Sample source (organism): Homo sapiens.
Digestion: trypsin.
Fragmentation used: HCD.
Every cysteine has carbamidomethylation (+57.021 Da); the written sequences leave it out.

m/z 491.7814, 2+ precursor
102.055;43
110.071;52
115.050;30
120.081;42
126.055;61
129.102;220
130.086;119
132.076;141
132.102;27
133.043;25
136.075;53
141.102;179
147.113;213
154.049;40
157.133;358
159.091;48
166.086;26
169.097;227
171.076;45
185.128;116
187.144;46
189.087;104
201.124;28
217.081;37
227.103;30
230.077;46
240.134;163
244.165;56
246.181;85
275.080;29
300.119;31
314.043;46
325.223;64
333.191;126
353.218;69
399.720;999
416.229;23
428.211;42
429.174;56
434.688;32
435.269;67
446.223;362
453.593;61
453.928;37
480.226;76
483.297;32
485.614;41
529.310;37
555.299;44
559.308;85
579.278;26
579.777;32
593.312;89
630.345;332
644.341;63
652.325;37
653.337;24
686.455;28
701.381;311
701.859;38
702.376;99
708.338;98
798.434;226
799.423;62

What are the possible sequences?
AIPAALPSDK
Certainty: 0.99

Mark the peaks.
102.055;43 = n/a
110.071;52 = n/a
115.050;30 = n/a
120.081;42 = n/a
126.055;61 = n/a
129.102;220 = y1-H2O
130.086;119 = y1-NH3
132.076;141 = n/a
132.102;27 = n/a
133.043;25 = n/a
136.075;53 = n/a
141.102;179 = internal PA-CO
147.113;213 = y1
154.049;40 = n/a
157.133;358 = a2
159.091;48 = n/a
166.086;26 = n/a
169.097;227 = internal PA
171.076;45 = n/a
185.128;116 = b2
187.144;46 = n/a
189.087;104 = n/a
201.124;28 = n/a
217.081;37 = n/a
227.103;30 = n/a
230.077;46 = n/a
240.134;163 = internal PAA
244.165;56 = n/a
246.181;85 = n/a
275.080;29 = n/a
300.119;31 = internal PSD
314.043;46 = n/a
325.223;64 = a4
333.191;126 = n/a
353.218;69 = b4
399.720;999 = y8++
416.229;23 = n/a
428.211;42 = y4-H2O
429.174;56 = n/a
434.688;32 = n/a
435.269;67 = n/a
446.223;362 = y4
453.593;61 = n/a
453.928;37 = n/a
480.226;76 = n/a
483.297;32 = n/a
485.614;41 = n/a
529.310;37 = n/a
555.299;44 = n/a
559.308;85 = y5
579.278;26 = n/a
579.777;32 = n/a
593.312;89 = n/a
630.345;332 = y6
644.341;63 = n/a
652.325;37 = n/a
653.337;24 = n/a
686.455;28 = n/a
701.381;311 = y7
701.859;38 = n/a
702.376;99 = n/a
708.338;98 = n/a
798.434;226 = y8
799.423;62 = n/a

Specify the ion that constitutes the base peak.
Ion y8++ is the peak at m/z 399.720: the last 8 residues (PAALPSDK), charge 2+.

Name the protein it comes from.
Sterol 26-hydroxylase, mitochondrial (CYP27A1, Q02318), residues 30 to 39.

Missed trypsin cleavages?
No site was missed.